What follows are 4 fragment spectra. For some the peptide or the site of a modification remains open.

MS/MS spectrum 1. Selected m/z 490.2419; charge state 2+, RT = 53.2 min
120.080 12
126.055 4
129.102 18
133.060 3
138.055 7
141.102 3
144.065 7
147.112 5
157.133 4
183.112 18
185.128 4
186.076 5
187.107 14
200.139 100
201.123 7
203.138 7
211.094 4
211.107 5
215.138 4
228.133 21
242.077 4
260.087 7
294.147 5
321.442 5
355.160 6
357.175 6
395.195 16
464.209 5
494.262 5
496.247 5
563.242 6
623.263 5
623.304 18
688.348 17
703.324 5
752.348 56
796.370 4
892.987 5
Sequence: NLEEVTM[Oxidation]K [0.99]
Explained peaks: 147.112 y1+, 294.147 y2+, 395.195 y3+, 494.262 y4+, 623.304 y5+, 752.348 y6+, 228.133 b2+, 357.175 b3+, 129.102 y1-H2O+, 688.348 y6-CH4SO+, 211.107 b2-NH3+, 200.139 a2+, 183.112 int(VT-H2O), 201.123 int(VT)

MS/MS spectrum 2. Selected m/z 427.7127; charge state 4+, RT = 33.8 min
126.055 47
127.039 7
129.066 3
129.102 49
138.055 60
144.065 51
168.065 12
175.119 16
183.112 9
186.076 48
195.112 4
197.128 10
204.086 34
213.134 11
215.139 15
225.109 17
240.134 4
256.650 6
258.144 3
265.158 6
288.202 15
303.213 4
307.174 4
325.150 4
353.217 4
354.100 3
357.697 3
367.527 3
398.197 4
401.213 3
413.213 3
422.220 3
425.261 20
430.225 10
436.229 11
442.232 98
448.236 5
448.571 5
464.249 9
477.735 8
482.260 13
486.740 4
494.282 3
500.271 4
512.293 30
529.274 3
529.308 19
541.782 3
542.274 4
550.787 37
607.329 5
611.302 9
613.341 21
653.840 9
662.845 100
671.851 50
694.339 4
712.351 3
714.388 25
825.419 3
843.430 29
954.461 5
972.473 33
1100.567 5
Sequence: ELKEQYSDAPEEIR picked at isotope +1 [0.80]
Explained peaks: 175.119 y1+, 288.202 y2+, 500.271 b4+, 353.217 b3-H2O+, 482.260 b4-H2O+, 611.302 b5-NH3+, 215.139 a2+

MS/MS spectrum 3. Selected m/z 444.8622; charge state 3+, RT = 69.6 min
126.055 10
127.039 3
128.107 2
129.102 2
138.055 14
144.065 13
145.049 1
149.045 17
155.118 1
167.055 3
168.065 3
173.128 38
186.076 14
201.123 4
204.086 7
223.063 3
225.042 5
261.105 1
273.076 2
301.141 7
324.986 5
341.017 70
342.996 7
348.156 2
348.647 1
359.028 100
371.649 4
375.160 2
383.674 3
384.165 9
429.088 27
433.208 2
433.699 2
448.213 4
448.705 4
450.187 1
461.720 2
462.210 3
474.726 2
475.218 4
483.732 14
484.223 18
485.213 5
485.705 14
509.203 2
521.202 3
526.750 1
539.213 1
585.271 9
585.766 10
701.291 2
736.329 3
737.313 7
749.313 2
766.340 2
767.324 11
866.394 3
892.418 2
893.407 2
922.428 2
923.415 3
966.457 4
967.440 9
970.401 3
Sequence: no peptide assigned

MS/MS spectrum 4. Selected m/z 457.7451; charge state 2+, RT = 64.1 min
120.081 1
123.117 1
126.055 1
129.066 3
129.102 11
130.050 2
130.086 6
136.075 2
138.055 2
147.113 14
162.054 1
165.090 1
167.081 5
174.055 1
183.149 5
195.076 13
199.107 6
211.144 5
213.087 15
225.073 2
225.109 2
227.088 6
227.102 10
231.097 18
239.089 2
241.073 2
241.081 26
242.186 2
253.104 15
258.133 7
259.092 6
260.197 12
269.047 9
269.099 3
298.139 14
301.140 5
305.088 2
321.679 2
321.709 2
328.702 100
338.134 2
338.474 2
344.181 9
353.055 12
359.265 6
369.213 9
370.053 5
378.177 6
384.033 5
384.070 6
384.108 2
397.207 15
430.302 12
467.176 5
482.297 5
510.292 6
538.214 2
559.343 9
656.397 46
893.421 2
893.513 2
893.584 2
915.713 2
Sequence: EEPEAVLK [0.99]
Explained peaks: 147.113 y1+, 260.197 y2+, 359.265 y3+, 430.302 y4+, 559.343 y5+, 656.397 y6+, 328.702 y6++, 259.092 b2+, 129.102 y1-H2O+, 130.086 y1-NH3+, 242.186 y2-H2O+, 241.081 b2-H2O+, 338.134 b3-H2O+, 467.176 b4-H2O+, 538.214 b5-H2O+, 231.097 a2+, 199.107 int(EP-CO), 227.102 int(EP), 298.139 int(PEA), 397.207 int(PEAV), 510.292 int(PEAVL)

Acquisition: In terms of species, the sample is from Homo sapiens. Serum digested with trypsin after RapiGest, reduction and alkylation; C18 cleanup; neuraminidase desialylation; Jacalin lectin weak affinity chromatography for T/Tn glycopeptides; high-pH fractionation; Orbitrap Fusion HCD DDA. Conditions of this sample: material: serum; depletion: top 12 abundant proteins depleted; extract: Jacalin lectin enrichment (T/Tn glycopeptides), high-pH fractionated. The protein sample was treated with trypsin for digestion. Fragment spectra were generated by HCD and measured on Orbitrap Fusion.